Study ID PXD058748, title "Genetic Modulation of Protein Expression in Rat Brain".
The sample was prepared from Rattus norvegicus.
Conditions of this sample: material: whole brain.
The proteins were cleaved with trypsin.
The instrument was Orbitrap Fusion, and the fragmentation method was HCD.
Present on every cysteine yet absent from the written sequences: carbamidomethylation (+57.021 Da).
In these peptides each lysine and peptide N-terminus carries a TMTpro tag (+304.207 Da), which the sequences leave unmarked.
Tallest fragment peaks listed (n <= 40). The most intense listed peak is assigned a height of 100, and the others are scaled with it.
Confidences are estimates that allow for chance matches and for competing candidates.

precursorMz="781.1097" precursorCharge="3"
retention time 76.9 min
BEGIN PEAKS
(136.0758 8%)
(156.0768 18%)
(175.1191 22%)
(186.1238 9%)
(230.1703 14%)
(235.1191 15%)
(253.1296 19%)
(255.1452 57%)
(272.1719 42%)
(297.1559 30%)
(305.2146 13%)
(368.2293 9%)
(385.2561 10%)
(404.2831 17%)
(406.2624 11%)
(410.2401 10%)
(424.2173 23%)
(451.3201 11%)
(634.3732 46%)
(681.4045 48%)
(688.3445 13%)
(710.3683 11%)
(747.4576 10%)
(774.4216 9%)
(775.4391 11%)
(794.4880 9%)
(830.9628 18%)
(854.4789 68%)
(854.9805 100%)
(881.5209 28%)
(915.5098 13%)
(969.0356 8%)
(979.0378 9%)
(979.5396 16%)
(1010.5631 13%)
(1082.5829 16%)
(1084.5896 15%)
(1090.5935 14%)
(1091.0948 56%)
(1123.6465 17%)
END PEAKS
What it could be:
* TLDISNNRLESLPAQLPR	confident
PTMs: only the fixed ones | Molecular formula: C95[13C]7H174N28[15N]2O32 | Precursor error: -0.6 ppm | Share of listed intensity explained: 68% | Cleavages seen: 11 of 17 | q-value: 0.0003
Marked peaks:
ion	m/z
y1	175.1191
y2-NH3	255.1452
y2	272.1719
int. PAQ	297.1559
intact tag	305.2146
y3-NH3	368.2293
y3	385.2561
b1	406.2624
int. LPAQ	410.2401
b3	634.3732
y6	681.4045
b4	747.4576
b11^2	774.4216
precursor-NH3^3	775.4391
y7	794.4880
b12^2	830.9628
y15^2	854.4789
y15^2 M+1	854.9805
y8	881.5209
b15^2	979.0378
b15^2 M+1	979.5396
y9	1010.5631
y10	1123.6465